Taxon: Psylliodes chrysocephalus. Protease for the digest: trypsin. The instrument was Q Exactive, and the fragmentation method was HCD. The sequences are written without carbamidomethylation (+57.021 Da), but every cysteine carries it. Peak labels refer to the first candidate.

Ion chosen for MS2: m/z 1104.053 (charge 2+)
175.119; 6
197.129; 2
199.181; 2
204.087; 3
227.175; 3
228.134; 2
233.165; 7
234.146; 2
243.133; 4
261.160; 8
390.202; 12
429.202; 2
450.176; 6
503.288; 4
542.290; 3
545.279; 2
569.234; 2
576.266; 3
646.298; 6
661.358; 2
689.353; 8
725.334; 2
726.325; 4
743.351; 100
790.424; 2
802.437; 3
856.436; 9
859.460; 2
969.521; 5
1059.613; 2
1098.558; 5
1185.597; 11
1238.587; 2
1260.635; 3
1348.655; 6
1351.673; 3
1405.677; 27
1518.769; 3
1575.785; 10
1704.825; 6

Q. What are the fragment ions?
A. 175.119 y1 +R | 450.176 y3 +CD | 646.298 y5 +PV | 743.351 y6 +P | 856.436 y7 +L | 969.521 y8 +L | 1098.558 y9 +E | 1185.597 y10 +S | 1348.655 y11 +Y | 1405.677 y12 +G | 1518.769 y13 +I | 1575.785 y14 +G | 1704.825 y15 +E | 261.160 b2 +FI | 390.202 b3 +E | 503.288 b4 +I | 689.353 b6 +EG | 802.437 b7 +I | 859.460 b8 +G | 1238.587 b11 +YSE | 1351.673 b12 +L | 725.334 y6-H2O | 726.325 y6-NH3 | 233.165 a2 | 661.358 a6 | 197.129 int(PV) | 199.181 int(LL-CO) | 227.175 int(LL) | 228.134 int(GIG) | 243.133 int(IE)

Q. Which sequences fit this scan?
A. FIEIEGIGYSELLPPVCDR
How sure: near certain
Could also be: none in contention

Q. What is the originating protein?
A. cystathionine beta-synthase (PSYICH_LOCUS253, A0A9P0G437), residues 271 to 289.

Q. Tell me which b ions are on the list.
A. b2, b3, b4, b6, b7, b8, b11 and b12.

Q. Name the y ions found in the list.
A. y1, y3, y5, y6, y7, y8, y9, y10, y11, y12, y13, y14 and y15.

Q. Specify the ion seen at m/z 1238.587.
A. You are looking at b11 at m/z 1238.587, which corresponds to the first 11 residues (FIEIEGIGYSE), charge 1+.